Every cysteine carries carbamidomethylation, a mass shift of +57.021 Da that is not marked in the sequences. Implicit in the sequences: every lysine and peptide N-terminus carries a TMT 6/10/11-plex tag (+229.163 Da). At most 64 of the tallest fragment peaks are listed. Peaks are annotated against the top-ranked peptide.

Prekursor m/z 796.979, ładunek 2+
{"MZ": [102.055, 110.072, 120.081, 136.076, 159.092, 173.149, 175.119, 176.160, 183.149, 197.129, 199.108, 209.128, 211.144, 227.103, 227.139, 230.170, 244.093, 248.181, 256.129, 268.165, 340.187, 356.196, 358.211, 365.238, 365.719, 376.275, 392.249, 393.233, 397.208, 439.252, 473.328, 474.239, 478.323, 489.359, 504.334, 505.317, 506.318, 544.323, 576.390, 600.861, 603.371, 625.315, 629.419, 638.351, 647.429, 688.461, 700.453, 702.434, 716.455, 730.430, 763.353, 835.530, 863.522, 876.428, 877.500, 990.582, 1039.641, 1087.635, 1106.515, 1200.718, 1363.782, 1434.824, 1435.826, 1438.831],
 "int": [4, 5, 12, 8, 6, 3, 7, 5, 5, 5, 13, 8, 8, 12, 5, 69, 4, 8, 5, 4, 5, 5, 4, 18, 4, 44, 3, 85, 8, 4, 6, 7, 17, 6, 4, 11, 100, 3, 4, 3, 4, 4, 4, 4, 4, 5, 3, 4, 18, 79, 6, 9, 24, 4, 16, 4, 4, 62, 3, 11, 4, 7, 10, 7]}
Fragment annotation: 376.275 (y1); 505.317 (y2); 730.430 (y4); 365.719 (y4²⁺); 877.500 (y5); 439.252 (y5²⁺); 990.582 (y6); 1087.635 (y7); 544.323 (y7²⁺); 1200.718 (y8); 600.861 (y8²⁺); 393.233 (b1); 506.318 (b2); 603.371 (b3); 716.455 (b4); 863.522 (b5); 365.238 (a1); 478.323 (a2); 688.461 (a4); 835.530 (a5); 183.149 (int LP-CO); 211.144 (int LP); 358.211 (int PLF); 102.055 (Imm-E); 120.081 (Imm-F); 136.076 (Imm-Y); 230.170 (whole tag)
Putative peptide: YLPLFPQEK
Chance of being right: 0.99
Formula: C72[13C]8H123N13[15N]2O18
Theoretical neutral mass: 1591.9380 Da
Bonds covered: 7 of 8
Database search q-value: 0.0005
Species: Oceanidesulfovibrio marinus
Precursor neutral mass: 1591.943 Da
Stretches of unproven order: P6-Q7

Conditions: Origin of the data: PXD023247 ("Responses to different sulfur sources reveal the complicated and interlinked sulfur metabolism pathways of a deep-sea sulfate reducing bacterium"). This one is from Oceanidesulfovibrio marinus. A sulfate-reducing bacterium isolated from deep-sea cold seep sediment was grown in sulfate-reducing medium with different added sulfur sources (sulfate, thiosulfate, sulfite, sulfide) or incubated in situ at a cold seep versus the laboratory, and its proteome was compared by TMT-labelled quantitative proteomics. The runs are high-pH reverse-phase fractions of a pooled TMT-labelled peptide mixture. Experimental condition: run type: fraction series; strain: CS1; material: cells. Proteolysis was carried out with trypsin. For these measurements the instrument was Q Exactive Plus and fragmentation was done by HCD.